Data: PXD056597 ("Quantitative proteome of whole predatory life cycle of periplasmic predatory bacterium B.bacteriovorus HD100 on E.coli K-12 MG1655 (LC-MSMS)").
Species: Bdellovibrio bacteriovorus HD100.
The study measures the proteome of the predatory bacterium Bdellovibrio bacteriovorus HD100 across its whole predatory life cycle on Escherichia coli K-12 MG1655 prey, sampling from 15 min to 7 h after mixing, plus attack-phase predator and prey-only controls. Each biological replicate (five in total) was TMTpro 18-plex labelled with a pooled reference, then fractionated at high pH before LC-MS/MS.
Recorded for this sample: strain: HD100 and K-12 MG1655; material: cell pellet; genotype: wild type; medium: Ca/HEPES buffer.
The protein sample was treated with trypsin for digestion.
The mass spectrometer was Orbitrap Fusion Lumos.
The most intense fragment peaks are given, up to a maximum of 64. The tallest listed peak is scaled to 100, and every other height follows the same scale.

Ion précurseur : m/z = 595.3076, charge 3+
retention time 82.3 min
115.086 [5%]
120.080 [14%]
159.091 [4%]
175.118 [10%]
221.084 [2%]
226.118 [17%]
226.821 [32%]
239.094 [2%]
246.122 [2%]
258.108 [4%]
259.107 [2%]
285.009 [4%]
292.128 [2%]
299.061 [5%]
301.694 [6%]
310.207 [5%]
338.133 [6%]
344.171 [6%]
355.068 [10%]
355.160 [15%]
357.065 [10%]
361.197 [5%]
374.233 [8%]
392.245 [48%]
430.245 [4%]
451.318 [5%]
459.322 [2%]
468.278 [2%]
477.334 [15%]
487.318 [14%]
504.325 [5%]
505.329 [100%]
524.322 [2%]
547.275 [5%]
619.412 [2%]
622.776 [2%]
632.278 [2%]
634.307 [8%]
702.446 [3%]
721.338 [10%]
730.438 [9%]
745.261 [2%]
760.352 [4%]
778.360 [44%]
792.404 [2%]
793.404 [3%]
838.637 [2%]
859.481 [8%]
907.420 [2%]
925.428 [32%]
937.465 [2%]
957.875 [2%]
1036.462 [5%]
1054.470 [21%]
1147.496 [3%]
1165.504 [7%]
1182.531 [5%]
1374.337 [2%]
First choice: (tmtpro)-SIPQEFGSSWWR
Certainty: 99%
Molecular formula: C77[13C]7H119N19[15N]2O22 | Monoisotopic mass: 1782.9014 Da | Matched intensity: 75% | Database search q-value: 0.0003 | Species: Bdellovibrio bacteriovorus | Residues the ladder does not order: none
Peak annotations:
imm(F): 120.08
imm(W): 159.09
y1: 175.12
PQ internal: 226.12
QE internal: 258.11
FGS internal: 292.13
y2-NH3: 344.17
PQE internal: 355.16
y2: 361.20
b1: 392.25
a2: 477.33
b2-H2O: 487.32
b2: 505.33
y3: 547.28
y4: 634.31
a4: 702.45
y5: 721.34
b4: 730.44
y6-H2O: 760.35
y6: 778.36
b5: 859.48
y7-H2O: 907.42
y7: 925.43
y8-H2O: 1036.46
y8: 1054.47
y9-NH3: 1165.50
y9: 1182.53